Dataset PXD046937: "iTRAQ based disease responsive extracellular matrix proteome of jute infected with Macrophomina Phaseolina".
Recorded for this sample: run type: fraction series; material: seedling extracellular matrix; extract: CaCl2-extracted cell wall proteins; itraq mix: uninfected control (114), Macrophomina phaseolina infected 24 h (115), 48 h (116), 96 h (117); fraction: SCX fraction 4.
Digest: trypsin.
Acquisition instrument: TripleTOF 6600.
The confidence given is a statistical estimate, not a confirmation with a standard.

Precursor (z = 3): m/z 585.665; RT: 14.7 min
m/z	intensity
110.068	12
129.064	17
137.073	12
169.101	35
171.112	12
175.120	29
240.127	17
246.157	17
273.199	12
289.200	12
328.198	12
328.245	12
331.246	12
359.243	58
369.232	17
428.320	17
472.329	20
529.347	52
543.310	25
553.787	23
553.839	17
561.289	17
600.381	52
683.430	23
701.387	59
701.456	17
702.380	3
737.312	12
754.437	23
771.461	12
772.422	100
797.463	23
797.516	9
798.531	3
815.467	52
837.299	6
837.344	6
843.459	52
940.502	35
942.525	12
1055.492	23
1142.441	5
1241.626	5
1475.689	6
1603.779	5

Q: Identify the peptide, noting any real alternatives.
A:
1) (itraq4)-TIIGATNPAASAPGTIR [confident]

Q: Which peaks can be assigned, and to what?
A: {"175.120": "y1", "701.387": "y7", "772.422": "y8", "843.459": "y9", "246.157": "b1", "359.243": "b2", "472.329": "b3", "529.347": "b4", "600.381": "b5", "815.467": "b7", "683.430": "b6-H2O", "797.463": "b7-H2O", "331.246": "a2", "129.064": "int(GA)", "171.112": "int(IG)"}